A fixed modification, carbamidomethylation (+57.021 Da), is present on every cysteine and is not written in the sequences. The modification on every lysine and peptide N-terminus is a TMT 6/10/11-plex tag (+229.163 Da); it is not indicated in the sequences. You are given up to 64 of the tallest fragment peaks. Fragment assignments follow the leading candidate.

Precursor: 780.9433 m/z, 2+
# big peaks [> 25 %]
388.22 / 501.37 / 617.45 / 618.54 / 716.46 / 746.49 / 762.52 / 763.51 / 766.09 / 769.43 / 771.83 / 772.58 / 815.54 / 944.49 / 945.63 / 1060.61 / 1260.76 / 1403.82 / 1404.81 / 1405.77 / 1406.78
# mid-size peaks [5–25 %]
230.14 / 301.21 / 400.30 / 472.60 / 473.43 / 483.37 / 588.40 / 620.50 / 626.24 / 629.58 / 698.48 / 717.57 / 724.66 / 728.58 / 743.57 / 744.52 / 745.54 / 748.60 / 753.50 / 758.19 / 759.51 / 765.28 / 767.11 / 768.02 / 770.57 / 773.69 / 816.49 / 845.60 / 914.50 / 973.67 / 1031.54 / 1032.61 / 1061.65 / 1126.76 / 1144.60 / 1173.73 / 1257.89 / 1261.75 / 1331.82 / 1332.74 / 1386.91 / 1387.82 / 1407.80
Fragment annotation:
y5 617.45
y6 +E 746.49
y7 +V 845.60
y8 +Q 973.67
y9 +S 1060.61
y10 +L 1173.73
y11 +S 1260.76
b1 +A 301.21
b2 +S 388.22
b3 +L 501.37
b4 +S 588.40
b5 +Q 716.46
b6 +V 815.54
b7 +E 944.49
b8 +S 1031.54
b9 +L 1144.60
b10 +L 1257.89
b11 +E 1386.91
y3-NH3 400.30
b3-H2O 483.37
b5-H2O 698.48
b9-H2O 1126.76
a3 473.43
parent-H2O 2+ 771.83
y5 isotope 618.54
b5 isotope 717.57
b6 isotope 816.49
b7 isotope 945.63
b8 isotope 1032.61
y9 isotope 1061.65
y11 isotope 1261.75
b11 isotope 1387.82
Sequence: ASLSQVESLLER
Confidence: very high, 99%
PTMs: only the fixed ones | Monoisotopic mass: 1559.8722 Da | Precursor error: -0.1 ppm | Share of listed intensity explained: 57% | Cleavages seen: 11 of 11 | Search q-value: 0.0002 | Taxon: Synechococcus elongatus | Measured neutral mass: 1559.872 Da

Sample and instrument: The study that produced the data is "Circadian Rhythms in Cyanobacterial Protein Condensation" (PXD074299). The sample analysed here came from Synechococcus elongatus PCC 7942 = FACHB-805. Recorded for this sample: strain: PCC 7942; time: dawn; extract: soluble supernatant fraction. Protease for the digest: trypsin. Mass spectrometer: Orbitrap Fusion Lumos. Fragmentation method: CID. MS2 resolution: low (0.5 m/z tolerance).